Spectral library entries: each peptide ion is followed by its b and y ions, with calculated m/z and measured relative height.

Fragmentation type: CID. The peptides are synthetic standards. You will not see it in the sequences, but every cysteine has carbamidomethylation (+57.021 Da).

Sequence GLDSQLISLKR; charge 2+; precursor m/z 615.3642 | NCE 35
175.119 5 y1
286.140 9 b3
303.214 10 y2
365.253 2 y6(2+)
373.172 9 b4
416.298 15 y3
429.282 3 y7(2+)
472.798 75 y8(2+)
501.230 11 b5
503.330 100 y4
528.308 1 b10(2+)
530.311 64 y9(2+)
586.854 10 y10(2+)
727.398 15 b7
729.498 72 y6
814.430 5 b8
857.557 20 y7
927.515 8 b9
944.589 13 y8
1055.609 4 b10
1059.616 15 y9

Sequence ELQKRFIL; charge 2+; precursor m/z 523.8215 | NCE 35
243.134 5 b2
245.186 14 y2
250.147 1 b4(2+)
328.198 7 b5(2+)
371.193 5 b3
392.254 19 y3
401.732 8 b6(2+)
402.758 21 y6(2+)
458.274 100 b7(2+)
459.300 56 y7(2+)
499.287 3 b4
548.355 17 y4
655.389 6 b5
676.450 20 y5
802.457 13 b6
804.509 14 y6
915.541 8 b7
917.593 2 y7

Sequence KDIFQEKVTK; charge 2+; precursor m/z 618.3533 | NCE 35
244.129 15 b2
248.160 20 y2
347.229 12 y3
357.213 14 b3
440.250 8 y7(2+)
445.243 1 b7(2+)
475.324 23 y4
494.777 9 b8(2+)
496.792 15 y8(2+)
504.282 12 b4
545.301 10 b9(2+)
554.306 100 y9(2+)
604.366 17 y5
632.340 7 b5
732.425 23 y6
761.383 25 b6
879.493 50 y7
889.478 19 b7
988.546 37 b8
992.578 54 y8
1089.594 35 b9
1107.604 59 y9

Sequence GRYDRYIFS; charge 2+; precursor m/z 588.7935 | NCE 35
214.130 7 b2
253.118 18 y2
324.664 31 b5(2+)
343.187 1 y5(2+)
366.202 1 y3
377.193 8 b3
406.196 25 b6(2+)
462.738 51 b7(2+)
482.232 1 y7(2+)
492.220 74 b4
529.266 1 y4
536.272 100 b8(2+)
560.283 5 y8(2+)
648.321 5 b5
685.367 66 y5
800.394 8 y6
811.385 1 b6
924.469 3 b7
963.457 29 y7
1071.537 1 b8
1119.558 1 y8

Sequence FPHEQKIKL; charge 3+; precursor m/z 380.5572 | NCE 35
132.102 5 y1
187.144 1 y3(2+)
245.128 24 b2
251.192 2 y4(2+)
256.119 1 b4(2+)
260.197 3 y2
315.221 11 y5(2+)
320.148 1 b5(2+)
373.281 4 y3
379.742 1 y6(2+)
384.195 1 b6(2+)
440.737 3 b7(2+)
448.272 95 y7(2+)
496.798 100 y8(2+)
501.376 2 y4
504.785 8 b8(2+)
511.230 8 b4
629.434 3 y5
639.289 1 b5
758.477 1 y6
767.383 1 b6
880.468 1 b7
895.536 1 y7

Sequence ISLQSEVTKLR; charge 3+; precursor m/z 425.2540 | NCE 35
175.119 1 y1
201.123 10 b2
259.176 1 y4(2+)
288.203 1 y2
308.711 2 y5(2+)
314.207 1 b3
373.232 1 y6(2+)
416.298 9 y3
416.748 15 y7(2+)
442.266 2 b4
480.777 17 y8(2+)
493.779 1 b9(2+)
517.346 2 y4
529.298 1 b5
537.319 100 y9(2+)
550.322 1 b10(2+)
580.835 98 y10(2+)
616.414 1 y5
658.341 1 b6
745.457 1 y6
757.409 1 b7
832.489 1 y7
858.457 1 b8
960.547 1 y8
986.552 1 b9

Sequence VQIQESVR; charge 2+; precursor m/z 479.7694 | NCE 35
175.119 4 y1
228.134 39 b2
274.187 2 y2
309.664 1 y5(2+)
341.218 11 b3
361.219 7 y3
366.206 2 y6(2+)
430.235 9 y7(2+)
469.277 3 b4
490.262 12 y4
598.320 3 b5
618.321 33 y5
685.352 1 b6
731.405 100 y6
784.420 2 b7
859.463 1 y7

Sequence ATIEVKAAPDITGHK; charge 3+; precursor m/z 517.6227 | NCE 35
147.113 1 y1
171.100 1 y3(2+)
173.092 7 b2
221.624 1 y4(2+)
278.166 8 y5(2+)
284.172 1 y2
286.176 1 b3
321.695 1 b6(2+)
335.680 1 y6(2+)
341.193 4 y3
357.213 2 b7(2+)
384.206 52 y7(2+)
392.732 2 b8(2+)
415.219 5 b4
419.725 3 y8(2+)
441.258 1 b9(2+)
442.241 13 y4
455.243 4 y9(2+)
498.772 5 b10(2+)
519.291 1 y10(2+)
555.314 9 b11(2+)
555.325 9 y5
568.825 53 y11(2+)
605.838 2 b12(2+)
633.346 50 y12(2+)
634.348 45 b13(2+)
642.382 1 b6
670.352 6 y6
689.888 100 y13(2+)
702.878 10 b14(2+)
713.419 5 b7
740.412 9 y14(2+)
767.405 24 y7
784.456 20 b8
838.442 3 y8
881.509 1 b9
909.479 6 y9
996.536 5 b10
1037.574 1 y10
1109.620 1 b11
1136.642 1 y11
1210.668 1 b12
1267.689 1 b13

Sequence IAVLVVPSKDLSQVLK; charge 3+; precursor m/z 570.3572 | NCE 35
180.136 1 y3(2+)
185.128 7 b2
244.166 1 y4(2+)
260.197 1 y2
284.197 6 b3
287.682 1 y5(2+)
344.224 1 y6(2+)
359.265 1 y3
397.281 5 b4
454.302 1 b9(2+)
487.324 2 y4
496.349 4 b5
509.301 12 y9(2+)
511.816 1 b10(2+)
557.827 7 y10(2+)
574.356 1 y5
595.418 2 b6
607.361 16 y11(2+)
611.874 1 b12(2+)
656.895 37 y12(2+)
675.903 1 b13(2+)
687.440 1 y6
692.471 1 b7
713.437 56 y13(2+)
725.437 2 b14(2+)
762.972 100 y14(2+)
779.503 1 b8
781.979 1 b15(2+)
798.490 17 y15(2+)
802.467 1 y7
907.598 1 b9
930.562 1 y8
1017.594 1 y9
1022.624 1 b10
1114.647 1 y10
1135.708 1 b11
1213.715 1 y11
1222.741 1 b12
1449.868 1 b14

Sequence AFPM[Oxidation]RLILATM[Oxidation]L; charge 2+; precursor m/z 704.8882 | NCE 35
219.113 1 b2
279.137 12 y2
316.166 1 b3
380.185 27 y3
423.239 1 b7(2+)
451.222 17 y4
463.201 1 b4
473.791 1 y8(2+)
515.299 1 b9(2+)
547.309 1 y9(2+)
564.306 38 y5
595.835 100 y10(2+)
619.302 1 b5
639.341 19 b11(2+)
669.370 1 y11(2+)
677.390 4 y6
732.386 4 b6
790.474 1 y7
845.470 46 b7
946.575 1 y8
958.554 43 b8
1029.591 50 b9
1093.611 1 y9
1130.639 25 b10
1190.664 4 y10
1277.674 1 b11

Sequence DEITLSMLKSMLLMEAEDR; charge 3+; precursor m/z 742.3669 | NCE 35
245.077 4 b2
290.146 18 y2
310.138 1 y5(2+)
358.161 6 b3
375.658 7 y6(2+)
419.188 37 y3
432.200 8 y7(2+)
459.209 5 b4
488.742 5 y8(2+)
490.226 73 y4
516.276 4 b9(2+)
554.262 13 y9(2+)
559.792 5 b10(2+)
572.293 3 b5
597.778 2 y10(2+)
619.268 100 y5
625.312 14 b11(2+)
659.325 12 b6
661.826 10 y11(2+)
681.854 79 b12(2+)
718.368 14 y12(2+)
738.396 1 b13(2+)
750.309 78 y6
783.888 12 y13(2+)
790.365 8 b7
803.916 64 b14(2+)
827.404 30 y14(2+)
863.393 40 y7
868.438 78 b15(2+)
883.946 7 y15(2+)
903.956 81 b16(2+)
934.470 37 y16(2+)
968.477 28 b17(2+)
976.477 24 y8
991.012 23 y17(2+)
1025.991 17 b18(2+)
1031.544 5 b9
1055.533 2 y18(2+)
1107.517 1 y9
1118.576 8 b10
1194.549 3 y10
1249.617 20 b11
1362.701 24 b12
1475.785 11 b13
1606.825 1 b14

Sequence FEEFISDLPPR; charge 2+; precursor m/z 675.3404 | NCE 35
272.172 3 y2
277.118 9 b2
299.171 1 y5(2+)
369.224 100 y3
399.229 1 y7(2+)
406.161 8 b3
482.309 20 y4
537.285 2 y9(2+)
553.229 10 b4
597.336 11 y5
601.806 1 y10(2+)
666.313 26 b5
684.367 40 y6
753.345 5 b6
797.452 17 y7
868.372 14 b7
944.520 13 y8
981.456 89 b8
1073.563 17 y9
1078.509 3 b9
1175.562 1 b10
1202.605 1 y10

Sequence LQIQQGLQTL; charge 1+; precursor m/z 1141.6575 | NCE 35
355.234 2 b3
361.208 1 y3
474.292 1 y4
483.293 8 b4
531.314 1 y5
611.351 26 b5
659.372 36 y6
668.373 31 b6
781.457 80 b7
787.431 30 y7
900.515 33 y8
909.515 99 b8
1010.563 100 b9
1028.573 2 y9